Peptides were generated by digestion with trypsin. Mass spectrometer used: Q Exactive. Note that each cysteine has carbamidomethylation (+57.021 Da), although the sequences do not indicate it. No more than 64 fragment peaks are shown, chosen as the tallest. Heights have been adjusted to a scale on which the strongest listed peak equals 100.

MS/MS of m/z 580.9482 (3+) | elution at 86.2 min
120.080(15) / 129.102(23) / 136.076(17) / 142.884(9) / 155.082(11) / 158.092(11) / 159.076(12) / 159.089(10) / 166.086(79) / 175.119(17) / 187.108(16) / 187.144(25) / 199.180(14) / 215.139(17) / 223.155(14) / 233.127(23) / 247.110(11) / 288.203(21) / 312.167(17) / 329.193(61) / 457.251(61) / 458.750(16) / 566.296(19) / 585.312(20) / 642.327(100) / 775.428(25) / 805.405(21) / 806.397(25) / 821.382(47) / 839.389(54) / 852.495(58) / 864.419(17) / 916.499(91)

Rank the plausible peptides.
HIDISADSPYGQGAPGR (prob. 99%)

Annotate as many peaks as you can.
m/z 136.076: Y immonium
m/z 155.082: internal-PG
m/z 158.092: y1-NH3
m/z 159.076: internal-SA
m/z 175.119: y1
m/z 223.155: a2
m/z 312.167: y3-NH3
m/z 329.193: y3
m/z 457.251: y5
m/z 566.296: b5
m/z 585.312: y6
m/z 642.327: y7
m/z 805.405: y8
m/z 821.382: b8-H2O
m/z 839.389: b8

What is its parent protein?
RS9, ribosomal protein 9 (RS9, B8C1H2, Thalassiosira pseudonana), residues 157 to 173.